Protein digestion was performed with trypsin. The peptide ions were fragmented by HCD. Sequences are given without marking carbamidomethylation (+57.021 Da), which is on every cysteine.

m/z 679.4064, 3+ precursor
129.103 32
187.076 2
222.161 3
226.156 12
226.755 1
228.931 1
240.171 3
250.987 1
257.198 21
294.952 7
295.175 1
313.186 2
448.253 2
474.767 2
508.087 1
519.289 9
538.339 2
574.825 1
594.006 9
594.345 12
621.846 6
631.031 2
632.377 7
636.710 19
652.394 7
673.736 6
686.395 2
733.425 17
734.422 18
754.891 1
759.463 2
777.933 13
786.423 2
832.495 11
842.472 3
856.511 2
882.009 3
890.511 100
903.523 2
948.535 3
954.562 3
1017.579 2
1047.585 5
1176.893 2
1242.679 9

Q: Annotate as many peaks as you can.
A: [(448.253, "y_4"), (519.289, "y_5 +A"), (632.377, "y_6 +I"), (733.425, "y_7 +T"), (832.495, "y_8 +V"), (903.523, "y_9 +A"), (1017.579, "y_10 +N"), (1242.679, "y_12 +PQ"), (621.846, "y_12++"), (734.422, "y_14++ +PK"), (777.933, "y_15++ +S"), (890.511, "y_17++ +PK"), (594.006, "y_17+++"), (954.562, "y_18++ +K"), (636.710, "y_18+++"), (257.198, "b_2 +KK"), (129.103, "b_2++"), (652.394, "b_12++"), (759.463, "b_14++ +TI"), (882.009, "y_17-NH3++"), (240.171, "b_2-NH3"), (594.345, "b_11-NH3++"), (673.736, "precursor-NH3+++"), (226.156, "int(KP)"), (295.175, "int(PKS-H2O)"), (313.186, "int(PKS)"), (538.339, "int(PKSPK)")]

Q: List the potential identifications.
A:
#1 KKPKSPKPQNAVTIAVSSR - 99%